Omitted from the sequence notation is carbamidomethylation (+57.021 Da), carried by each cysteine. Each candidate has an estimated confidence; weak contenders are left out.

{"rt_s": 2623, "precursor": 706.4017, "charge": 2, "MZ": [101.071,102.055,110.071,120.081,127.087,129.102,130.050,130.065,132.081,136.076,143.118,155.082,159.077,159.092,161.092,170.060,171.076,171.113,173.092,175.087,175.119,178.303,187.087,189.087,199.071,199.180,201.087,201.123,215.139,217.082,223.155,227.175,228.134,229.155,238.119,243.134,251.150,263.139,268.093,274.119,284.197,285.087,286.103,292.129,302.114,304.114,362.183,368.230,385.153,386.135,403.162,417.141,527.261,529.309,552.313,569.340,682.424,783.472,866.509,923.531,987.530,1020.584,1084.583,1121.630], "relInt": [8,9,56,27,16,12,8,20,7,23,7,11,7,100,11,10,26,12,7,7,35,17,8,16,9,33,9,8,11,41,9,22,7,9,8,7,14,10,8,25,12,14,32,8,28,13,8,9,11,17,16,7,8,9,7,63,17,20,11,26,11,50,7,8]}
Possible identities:
1. LLTPGM(+15.99)TLPSPLR (prob. 99%)
Chemical formula: C63H110N16O18S | Monoisotopic mass: 1410.7905 Da | Mass error: -1.2 ppm | Intensity explained: 30% | Bonds covered: 7 of 12 | From protein: K Homology domain-containing protein (O3P69_003892, A0AAW0UFT1) | Residues: 234-246 | Protein's organism: Scylla paramamosain | Observed mass: 1410.789 Da
Peak labels:
569.340  y5
1020.584  y10-CH4SO
175.119  y1
199.180  a2
923.531  y9-CH4SO
227.175  b2
783.472  y7
682.424  y6
403.162  int(TPGM(+15.99))
866.509  y8-CH4SO
987.530  y9
368.230  y3-NH3
1121.630  y11-CH4SO
1084.583  y10
552.313  y5-NH3

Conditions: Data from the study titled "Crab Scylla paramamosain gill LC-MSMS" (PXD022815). Sample from Scylla paramamosain. Protease for the digest: trypsin. The spectra come from Orbitrap Fusion Lumos, and fragmentation was by HCD.